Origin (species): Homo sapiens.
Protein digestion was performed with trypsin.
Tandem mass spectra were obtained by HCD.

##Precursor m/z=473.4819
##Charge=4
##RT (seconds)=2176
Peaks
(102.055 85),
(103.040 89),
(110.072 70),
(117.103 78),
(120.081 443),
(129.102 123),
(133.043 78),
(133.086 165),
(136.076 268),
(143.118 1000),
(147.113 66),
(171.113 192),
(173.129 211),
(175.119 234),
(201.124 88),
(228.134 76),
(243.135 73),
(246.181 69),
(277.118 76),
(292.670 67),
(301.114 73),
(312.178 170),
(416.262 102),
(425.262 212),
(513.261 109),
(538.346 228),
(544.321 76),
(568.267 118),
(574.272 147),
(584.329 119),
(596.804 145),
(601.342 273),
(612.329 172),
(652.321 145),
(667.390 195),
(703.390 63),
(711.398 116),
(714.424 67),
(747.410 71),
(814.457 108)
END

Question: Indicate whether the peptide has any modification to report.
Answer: Yes. Modification list: carbamidomethylation on C10.

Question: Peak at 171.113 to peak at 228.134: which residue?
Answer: The interval measures 57.021 and matches glycine (G), residue mass 57.021.

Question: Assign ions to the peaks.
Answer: 102.06 -> imm. E | 110.07 -> imm. H | 120.08 -> imm. F | 133.04 -> imm. C(cam) | 143.12 -> a2 | 171.11 -> b2 | 175.12 -> y1 | 228.13 -> b3 | 243.14 -> internal EL | 277.12 -> internal FE | 312.18 -> y2 | 425.26 -> y3 | 538.35 -> y4 | 574.27 -> y14(3+) | 667.39 -> y5 | 814.46 -> y6

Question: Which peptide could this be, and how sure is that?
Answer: GLGTEKEDSC[+57.0215]FELLHR
Match probability: 0.99
Likely interfering peptide: VRPC[+57.0215]VVYGGADIGQQIR/4 at m/z 472.75, with 416.26 -> y3 | 513.26 -> b4 | 544.32 -> y4 | 601.34 -> y5 | 612.33 -> b5 | 711.40 -> b6 | 714.42 -> y6